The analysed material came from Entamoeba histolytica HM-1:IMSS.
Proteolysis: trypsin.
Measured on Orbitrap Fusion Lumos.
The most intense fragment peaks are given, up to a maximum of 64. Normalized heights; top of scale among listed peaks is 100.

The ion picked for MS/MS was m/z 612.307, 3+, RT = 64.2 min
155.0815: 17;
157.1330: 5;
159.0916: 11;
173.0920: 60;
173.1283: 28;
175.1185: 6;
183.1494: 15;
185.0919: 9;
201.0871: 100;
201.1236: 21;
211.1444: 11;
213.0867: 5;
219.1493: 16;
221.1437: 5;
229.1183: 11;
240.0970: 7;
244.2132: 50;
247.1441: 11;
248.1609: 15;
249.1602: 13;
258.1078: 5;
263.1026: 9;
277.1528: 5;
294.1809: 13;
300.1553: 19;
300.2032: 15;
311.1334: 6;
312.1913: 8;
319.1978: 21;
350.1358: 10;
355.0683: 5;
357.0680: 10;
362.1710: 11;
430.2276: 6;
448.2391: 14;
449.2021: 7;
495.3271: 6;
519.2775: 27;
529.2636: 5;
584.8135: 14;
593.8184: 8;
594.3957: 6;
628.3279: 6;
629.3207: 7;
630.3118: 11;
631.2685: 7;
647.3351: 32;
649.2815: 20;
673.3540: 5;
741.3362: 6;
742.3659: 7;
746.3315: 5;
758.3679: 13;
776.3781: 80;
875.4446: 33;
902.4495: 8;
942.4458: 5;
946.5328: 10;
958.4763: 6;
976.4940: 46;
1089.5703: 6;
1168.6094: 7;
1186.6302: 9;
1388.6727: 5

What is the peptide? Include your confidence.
{"AEVFDSPLTVEQAEATK": "99%"}

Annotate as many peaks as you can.
173.0920,a2
173.1283,int. TV-CO
183.1494,int. PL-CO
185.0919,int. SP
201.0871,b2
201.1236,int. TV
211.1444,int. PL
219.1493,int. VF-CO
229.1183,int. EV
240.0970,int. EQ-H2O
247.1441,int. VF
248.1609,y2
258.1078,int. EQ
263.1026,int. FD
294.1809,int. PLT-H2O
300.1553,b3
312.1913,int. PLT
319.1978,y3
350.1358,int. FDS
362.1710,int. VFD
430.2276,y4-H2O
448.2391,y4
449.2021,int. VFDS
519.2775,y5
584.8135,y11-H2O++
593.8184,y11++
628.3279,y12-H2O++
629.3207,y6-H2O
630.3118,y6-NH3
631.2685,b6-H2O
647.3351,y6
649.2815,b6
746.3315,b7
758.3679,y7-H2O
776.3781,y7
875.4446,y8
958.4763,y9-H2O
976.4940,y9
1089.5703,y10
1168.6094,y11-H2O
1186.6302,y11

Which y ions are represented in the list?
y2, y3, y4, y5, y6, y7, y8, y9, y10 and y11.

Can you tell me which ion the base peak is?
The ion b2 accounts for m/z 201.0871: the first 2 residues (AE), charge 1+.